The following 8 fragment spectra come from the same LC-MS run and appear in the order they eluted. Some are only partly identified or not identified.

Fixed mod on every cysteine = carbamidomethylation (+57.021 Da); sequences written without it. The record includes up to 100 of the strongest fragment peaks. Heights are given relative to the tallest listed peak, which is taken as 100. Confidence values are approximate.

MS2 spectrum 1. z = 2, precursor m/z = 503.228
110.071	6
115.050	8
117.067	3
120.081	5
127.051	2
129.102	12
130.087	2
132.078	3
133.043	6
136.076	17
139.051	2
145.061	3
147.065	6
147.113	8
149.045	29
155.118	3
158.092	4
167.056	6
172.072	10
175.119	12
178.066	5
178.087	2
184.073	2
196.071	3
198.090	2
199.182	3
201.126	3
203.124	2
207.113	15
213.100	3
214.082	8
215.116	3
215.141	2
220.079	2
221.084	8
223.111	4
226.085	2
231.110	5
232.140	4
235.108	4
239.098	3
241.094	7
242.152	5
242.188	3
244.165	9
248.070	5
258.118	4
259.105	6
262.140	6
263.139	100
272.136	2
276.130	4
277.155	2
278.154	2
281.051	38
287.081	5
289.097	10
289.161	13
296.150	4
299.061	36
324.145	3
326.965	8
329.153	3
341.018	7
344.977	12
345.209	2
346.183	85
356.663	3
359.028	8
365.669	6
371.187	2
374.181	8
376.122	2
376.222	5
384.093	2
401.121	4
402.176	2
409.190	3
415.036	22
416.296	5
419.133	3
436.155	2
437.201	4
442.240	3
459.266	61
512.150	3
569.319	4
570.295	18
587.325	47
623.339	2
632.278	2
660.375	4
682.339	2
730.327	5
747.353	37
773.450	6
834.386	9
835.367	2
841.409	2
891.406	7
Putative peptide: GGGSCQLGGGR
Probability correct: 99%
Calculated monoisotopic mass: 1004.4458 Da | Organism: Bos taurus | Neutral mass: 1004.441 Da
Peak identities: 346.183 is y4 | 459.266 is y5 | 587.325 is y6 | 747.353 is y7 | 570.295 is y6-NH3 | 289.161 is y3 | 175.119 is y1 | 172.072 is b3 | 289.097 is internal CQ | 834.386 is y8 | 115.050 is b2 | 374.181 is y7(2+) | 891.406 is y9 | 241.094 is b4-H2O | 133.043 is imm(C(cam)) | 259.105 is b4 | 365.669 is y7-NH3(2+) | 248.070 is internal SC | 730.327 is y7-NH3 | 231.110 is a4 | 401.121 is b5-H2O | 158.092 is y1-NH3 | 437.201 is y9-H2O(2+) | 232.140 is y2 | 329.153 is y4-NH3 | 419.133 is b5 | 442.240 is y5-NH3 | 145.061 is internal GS | 117.067 is internal GS-CO | 215.116 is y2-NH3 | 127.051 is internal GS-H2O | 272.136 is y3-NH3

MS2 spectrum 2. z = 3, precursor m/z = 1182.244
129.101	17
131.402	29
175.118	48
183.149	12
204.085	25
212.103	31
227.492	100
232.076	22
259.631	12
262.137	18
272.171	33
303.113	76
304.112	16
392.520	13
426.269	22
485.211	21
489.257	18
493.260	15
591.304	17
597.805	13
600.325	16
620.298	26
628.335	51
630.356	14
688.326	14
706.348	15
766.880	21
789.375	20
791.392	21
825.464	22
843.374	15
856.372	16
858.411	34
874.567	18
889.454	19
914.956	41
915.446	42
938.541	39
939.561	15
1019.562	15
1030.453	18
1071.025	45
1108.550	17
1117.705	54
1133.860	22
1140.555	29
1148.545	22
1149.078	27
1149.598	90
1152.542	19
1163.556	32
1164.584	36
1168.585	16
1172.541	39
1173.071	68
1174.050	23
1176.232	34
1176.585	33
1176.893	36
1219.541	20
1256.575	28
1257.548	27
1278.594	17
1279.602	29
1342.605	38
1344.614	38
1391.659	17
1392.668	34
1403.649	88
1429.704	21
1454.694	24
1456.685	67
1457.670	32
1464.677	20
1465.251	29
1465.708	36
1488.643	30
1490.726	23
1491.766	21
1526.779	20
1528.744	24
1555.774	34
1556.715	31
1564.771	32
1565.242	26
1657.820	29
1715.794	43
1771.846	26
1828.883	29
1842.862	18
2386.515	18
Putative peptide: ACALSIAESCRPGDKVPSIKPNAGEESVMNLDK selected as M+1
Probability correct: 90%
Calculated monoisotopic mass: 3542.7167 Da | Organism: Bos taurus | Neutral mass: 3543.710 Da (M+1 peak)
Peak identities: 1403.649 is y13 | 303.113 is b3 | 1071.025 is b20(2+) | 1715.794 is b16 | 914.956 is y17(2+) | 1176.232 is prec-NH3(3+) | 1555.774 is y29-H2O(2+) | 858.411 is b16(2+) | 1176.585 is b22(2+) | 1564.771 is y29(2+) | 1488.643 is b14 | 1828.883 is y17 | 620.298 is y5 | 232.076 is b2 | 426.269 is internal PSIK | 485.211 is b5-H2O | 1219.541 is b11 | 789.375 is y7-NH3 | 1464.677 is y27(2+) | 262.137 is y2 | 489.257 is y4 | 129.101 is y1-H2O

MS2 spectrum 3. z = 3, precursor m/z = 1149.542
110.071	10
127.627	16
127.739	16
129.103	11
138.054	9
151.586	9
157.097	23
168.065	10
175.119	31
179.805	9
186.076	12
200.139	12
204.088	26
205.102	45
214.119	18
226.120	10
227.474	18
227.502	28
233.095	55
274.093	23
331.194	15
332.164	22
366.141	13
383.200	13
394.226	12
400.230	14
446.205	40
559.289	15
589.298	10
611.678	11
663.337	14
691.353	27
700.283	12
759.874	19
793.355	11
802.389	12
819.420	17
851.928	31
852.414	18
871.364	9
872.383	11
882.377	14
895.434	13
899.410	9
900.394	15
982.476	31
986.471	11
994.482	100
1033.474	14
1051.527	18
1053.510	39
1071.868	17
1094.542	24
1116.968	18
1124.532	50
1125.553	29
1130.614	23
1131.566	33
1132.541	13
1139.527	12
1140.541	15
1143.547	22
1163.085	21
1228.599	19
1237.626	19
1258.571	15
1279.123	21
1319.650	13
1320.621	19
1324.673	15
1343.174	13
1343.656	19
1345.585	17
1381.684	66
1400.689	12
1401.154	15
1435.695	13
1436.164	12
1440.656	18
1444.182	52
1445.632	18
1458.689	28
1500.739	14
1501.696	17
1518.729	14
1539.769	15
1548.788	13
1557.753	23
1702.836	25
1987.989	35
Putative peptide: TMVNISDQTMHSIPTSPSHGSIAAYQGFSPQR selected as M+1
Probability correct: 99%
Calculated monoisotopic mass: 3444.6191 Da | Organism: Bos taurus | Neutral mass: 3445.604 Da (M+1 peak)
Peak identities: 994.482 is y19(2+) | 1381.684 is y13 | 233.095 is b2 | 1444.182 is y27(2+) | 1124.532 is y10 | 205.102 is a2 | 446.205 is b4 | 1053.510 is y9 | 1987.989 is y19 | 982.476 is y8 | 175.119 is y1 | 851.928 is y16(2+) | 1458.689 is b13 | 691.353 is y6 | 1702.836 is y16 | 1094.542 is y21(2+) | 1557.753 is y29(2+) | 1143.547 is prec-NH3(3+) | 332.164 is b3 | 1279.123 is y24(2+) | 1163.085 is y22(2+) | 1237.626 is y11 | 759.874 is y14(2+) | 1228.599 is y23(2+) | 214.119 is internal VN | 1440.656 is b13-H2O | 1345.585 is b12 | 819.420 is y7 | 1501.696 is y14-NH3 | 1258.571 is b11 | 559.289 is b5 | 1324.673 is y12 | 1518.729 is y14 | 1500.739 is y28(2+) | 400.230 is y3 | 895.434 is y17(2+) | 383.200 is y3-NH3 | 802.389 is y7-NH3 | 872.383 is b8-NH3 | 110.071 is imm(H) | 226.120 is internal PQ

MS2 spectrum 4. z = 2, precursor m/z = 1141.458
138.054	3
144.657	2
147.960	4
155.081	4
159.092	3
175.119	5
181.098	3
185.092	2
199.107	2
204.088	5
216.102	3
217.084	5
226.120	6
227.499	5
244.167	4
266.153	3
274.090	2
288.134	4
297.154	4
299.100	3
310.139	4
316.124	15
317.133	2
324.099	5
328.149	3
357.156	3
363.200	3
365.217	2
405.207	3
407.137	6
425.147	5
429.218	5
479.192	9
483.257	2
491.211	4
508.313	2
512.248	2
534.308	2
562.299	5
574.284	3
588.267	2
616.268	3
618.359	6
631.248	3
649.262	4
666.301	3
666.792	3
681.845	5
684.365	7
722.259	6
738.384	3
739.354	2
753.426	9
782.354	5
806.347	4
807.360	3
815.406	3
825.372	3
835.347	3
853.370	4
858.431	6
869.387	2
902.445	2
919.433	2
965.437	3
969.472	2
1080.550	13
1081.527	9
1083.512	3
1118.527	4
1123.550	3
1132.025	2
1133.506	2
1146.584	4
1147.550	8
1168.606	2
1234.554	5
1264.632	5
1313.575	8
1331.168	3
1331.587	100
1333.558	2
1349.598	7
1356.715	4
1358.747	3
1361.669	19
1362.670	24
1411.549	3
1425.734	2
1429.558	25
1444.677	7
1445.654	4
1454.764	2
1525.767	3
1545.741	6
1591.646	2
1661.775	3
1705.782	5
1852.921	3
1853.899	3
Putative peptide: WEYCTIPSCESSPLS[Phospho]TER
Probability correct: 90%
Calculated monoisotopic mass: 2280.9069 Da | Organism: Bos taurus | Neutral mass: 2280.901 Da
Peak identities: 1331.587 is y12-H3PO4 | 1429.558 is y12 | 316.124 is b2 | 479.192 is b3 | 1444.677 is y13-H3PO4 | 684.365 is y6-H3PO4 | 858.431 is y8-H3PO4 | 407.137 is internal YCT-H2O | 722.259 is b5-H2O | 1545.741 is y14-H3PO4 | 782.354 is y6 | 175.119 is y1 | 324.099 is internal YC | 1234.554 is y11-H3PO4 | 425.147 is internal YCT | 1705.782 is y15-H3PO4 | 288.134 is a2 | 853.370 is b6 | 666.301 is y12-H3PO4(2+) | 1411.549 is y12-H2O | 405.207 is y3 | 159.092 is imm(W) | 835.347 is b6-H2O | 185.092 is internal PS | 869.387 is y7

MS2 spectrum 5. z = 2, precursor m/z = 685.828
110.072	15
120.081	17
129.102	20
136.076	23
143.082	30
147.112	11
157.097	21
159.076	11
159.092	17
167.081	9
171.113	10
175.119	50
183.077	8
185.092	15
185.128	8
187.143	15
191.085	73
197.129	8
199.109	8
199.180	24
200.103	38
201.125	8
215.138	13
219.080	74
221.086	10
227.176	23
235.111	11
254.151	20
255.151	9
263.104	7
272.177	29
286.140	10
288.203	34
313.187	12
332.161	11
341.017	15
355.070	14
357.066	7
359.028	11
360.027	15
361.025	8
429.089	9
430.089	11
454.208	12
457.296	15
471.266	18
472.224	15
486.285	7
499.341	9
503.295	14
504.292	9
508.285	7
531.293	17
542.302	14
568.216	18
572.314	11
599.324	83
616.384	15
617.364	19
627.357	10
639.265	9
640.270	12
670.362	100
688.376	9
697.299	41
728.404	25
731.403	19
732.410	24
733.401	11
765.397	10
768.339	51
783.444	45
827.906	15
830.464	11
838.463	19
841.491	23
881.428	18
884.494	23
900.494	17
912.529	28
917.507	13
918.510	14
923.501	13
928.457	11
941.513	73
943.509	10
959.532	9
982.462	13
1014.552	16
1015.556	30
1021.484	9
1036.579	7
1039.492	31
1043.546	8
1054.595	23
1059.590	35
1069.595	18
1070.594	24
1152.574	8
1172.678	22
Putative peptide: SMLGTLAGANS[Phospho]LR
Probability correct: 98%
Calculated monoisotopic mass: 1369.6425 Da | Organism: Bos taurus | Neutral mass: 1369.641 Da
Peak identities: 670.362 is y7-H3PO4 | 599.324 is y6-H3PO4 | 219.080 is b2 | 191.085 is a2 | 941.513 is y10-H3PO4 | 768.339 is y7 | 175.119 is y1 | 783.444 is y8-H3PO4 | 697.299 is y6 | 200.103 is internal AGA | 288.203 is y2 | 1039.492 is y10 | 884.494 is y9-H3PO4 | 1054.595 is y11-H3PO4 | 881.428 is y8 | 471.266 is y4-H3PO4 | 187.143 is internal TL-CO | 472.224 is b5-H2O | 542.302 is y5-H3PO4 | 215.138 is internal TL | 982.462 is y9 | 640.270 is y5 | 313.187 is internal LAGA | 159.076 is internal GT | 332.161 is b3 | 171.113 is internal LG | 1021.484 is y10-H2O | 1152.574 is y11 | 197.129 is internal TL-H2O | 185.128 is internal LA

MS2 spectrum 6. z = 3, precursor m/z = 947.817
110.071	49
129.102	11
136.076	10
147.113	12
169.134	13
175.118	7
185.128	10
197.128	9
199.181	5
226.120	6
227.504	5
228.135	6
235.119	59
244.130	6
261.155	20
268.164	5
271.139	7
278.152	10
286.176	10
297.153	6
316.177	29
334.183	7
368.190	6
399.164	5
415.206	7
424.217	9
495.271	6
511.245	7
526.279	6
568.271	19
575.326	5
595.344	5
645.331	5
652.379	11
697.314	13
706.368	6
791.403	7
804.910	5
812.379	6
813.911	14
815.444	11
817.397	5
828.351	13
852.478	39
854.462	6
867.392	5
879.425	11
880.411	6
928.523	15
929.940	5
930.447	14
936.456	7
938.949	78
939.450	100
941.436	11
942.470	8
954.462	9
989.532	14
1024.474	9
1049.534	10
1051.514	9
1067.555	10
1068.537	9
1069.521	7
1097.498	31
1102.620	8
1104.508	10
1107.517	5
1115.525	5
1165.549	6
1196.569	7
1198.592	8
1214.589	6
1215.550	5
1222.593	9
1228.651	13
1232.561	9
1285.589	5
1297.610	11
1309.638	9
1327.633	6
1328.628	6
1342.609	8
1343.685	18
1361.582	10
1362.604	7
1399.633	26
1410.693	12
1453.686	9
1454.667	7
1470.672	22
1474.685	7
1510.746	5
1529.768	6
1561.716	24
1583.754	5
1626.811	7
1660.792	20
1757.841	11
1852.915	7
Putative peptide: LATLNVQGQEFESGGSVIHPLNLHMK with a sodium ion in place of a proton (+21.982 Da) (unlocalised)
Probability correct: 40%
Neutral mass: 2840.429 Da
Peak identities: 110.071 is imm(H) | 852.478 is y7 | 989.532 is y8 | 147.113 is y1 | 129.102 is y1-H2O | 185.128 is b2 | 286.176 is b3 | 278.152 is y2 | 1051.514 is y19(2+) | 1102.620 is y9 | 415.206 is y3 | 1852.915 is b18 | 495.271 is y8(2+) | 1115.525 is y20(2+) | 595.344 is b6-NH3 | 268.164 is b3-H2O

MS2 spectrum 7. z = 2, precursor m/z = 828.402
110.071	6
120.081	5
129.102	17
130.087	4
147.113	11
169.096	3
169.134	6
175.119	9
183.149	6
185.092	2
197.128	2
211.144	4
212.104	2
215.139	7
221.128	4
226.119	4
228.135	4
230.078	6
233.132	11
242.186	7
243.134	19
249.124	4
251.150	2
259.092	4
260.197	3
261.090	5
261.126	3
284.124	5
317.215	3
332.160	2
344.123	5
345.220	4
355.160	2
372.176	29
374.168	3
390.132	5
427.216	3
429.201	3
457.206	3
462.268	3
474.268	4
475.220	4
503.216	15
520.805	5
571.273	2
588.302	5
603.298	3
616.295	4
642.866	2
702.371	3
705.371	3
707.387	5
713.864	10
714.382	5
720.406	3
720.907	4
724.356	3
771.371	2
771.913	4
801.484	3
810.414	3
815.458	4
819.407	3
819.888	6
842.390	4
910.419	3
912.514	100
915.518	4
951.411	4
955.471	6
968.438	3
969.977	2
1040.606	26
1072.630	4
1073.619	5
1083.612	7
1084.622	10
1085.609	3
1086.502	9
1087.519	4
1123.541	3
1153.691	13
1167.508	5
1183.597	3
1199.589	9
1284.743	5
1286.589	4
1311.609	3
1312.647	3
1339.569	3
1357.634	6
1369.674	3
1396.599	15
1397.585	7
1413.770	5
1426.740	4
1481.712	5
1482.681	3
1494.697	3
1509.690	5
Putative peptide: NDGGLLMIDSETAGIK + a sodium ion in place of a proton (+21.982 Da) (site open)
Probability correct: 90%
Organism: Bos taurus | Neutral mass: 1654.789 Da
Peak identities: 129.102 is y1-H2O | 1396.599 is b14 | 147.113 is y1 | 713.864 is y14(2+) | 1199.589 is y11 | 1086.502 is y10 | 242.186 is y2-H2O | 955.471 is y9 | 230.078 is b2 | 819.888 is prec-NH3(2+) | 1509.690 is b15 | 344.123 is b4 | 1167.508 is b11 | 130.087 is y1-NH3 | 1426.740 is y14 | 842.390 is y8 | 951.411 is b9 | 819.407 is prec-H2O(2+) | 317.215 is y3 | 457.206 is b5 | 260.197 is y2 | 1339.569 is b13 | 1369.674 is y13 | 705.371 is y7 | 771.371 is y15(2+)

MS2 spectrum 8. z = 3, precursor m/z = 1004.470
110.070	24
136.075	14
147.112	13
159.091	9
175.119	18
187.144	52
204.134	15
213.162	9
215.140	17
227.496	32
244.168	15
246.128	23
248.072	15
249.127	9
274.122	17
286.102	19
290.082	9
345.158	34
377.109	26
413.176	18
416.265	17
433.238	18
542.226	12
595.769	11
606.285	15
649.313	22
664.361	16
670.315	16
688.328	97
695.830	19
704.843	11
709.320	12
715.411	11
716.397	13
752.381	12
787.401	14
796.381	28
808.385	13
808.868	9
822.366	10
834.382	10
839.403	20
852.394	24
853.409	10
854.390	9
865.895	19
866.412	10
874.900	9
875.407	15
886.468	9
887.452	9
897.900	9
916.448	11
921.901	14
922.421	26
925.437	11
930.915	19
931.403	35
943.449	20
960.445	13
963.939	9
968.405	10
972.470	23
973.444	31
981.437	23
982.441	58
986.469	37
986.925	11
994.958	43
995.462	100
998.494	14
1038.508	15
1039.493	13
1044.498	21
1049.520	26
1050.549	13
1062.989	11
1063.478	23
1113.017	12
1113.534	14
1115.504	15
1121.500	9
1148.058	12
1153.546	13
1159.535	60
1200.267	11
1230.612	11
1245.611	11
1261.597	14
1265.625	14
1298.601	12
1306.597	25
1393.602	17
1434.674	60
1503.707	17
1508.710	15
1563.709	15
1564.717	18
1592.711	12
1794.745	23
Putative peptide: SCEINIHGQILHCDAN[Deamidated]VYVVPWEEK
Probability correct: 95%
Calculated monoisotopic mass: 3010.3953 Da | Neutral mass: 3010.388 Da
Peak identities: 688.328 is y5 | 973.444 is b17-NH3(2+) | 1049.520 is y8 | 377.109 is b3 | 110.070 is imm(H) | 1063.478 is b18(2+) | 865.895 is b15-H2O(2+) | 670.315 is y5-H2O | 875.407 is b15(2+) isotope | 248.072 is b2 | 787.401 is y6 | 1261.597 is y21(2+) | 1265.625 is b11 | 136.075 is imm(Y) | 147.112 is y1 | 1153.546 is b20-H2O(2+) | 1113.017 is b19(2+) | 1148.058 is y19(2+) | 542.226 is internal PWEE | 1592.711 is y13-NH3 | 1245.611 is y10-H2O | 854.390 is b7 | 886.468 is y7 | 159.091 is imm(W) | 874.900 is b15(2+)

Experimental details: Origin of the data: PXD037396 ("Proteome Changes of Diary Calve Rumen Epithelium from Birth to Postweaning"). Material from Bos taurus was analysed. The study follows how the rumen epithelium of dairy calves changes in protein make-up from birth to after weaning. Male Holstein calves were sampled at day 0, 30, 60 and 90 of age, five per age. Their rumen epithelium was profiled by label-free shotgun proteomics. Rumen epithelium ground in liquid nitrogen, lysed in urea buffer, reduced, alkylated, acetone precipitated, trypsin digested and C18 desalted. Label-free nanoLC-MS/MS on a C18 column with a Q Exactive HF, data-dependent top-40 HCD. Sample details: strain: Holstein; material: rumen epithelium. The peptides result from digestion with trypsin. The mass spectrometer used was Q Exactive HF, with HCD as the fragmentation method.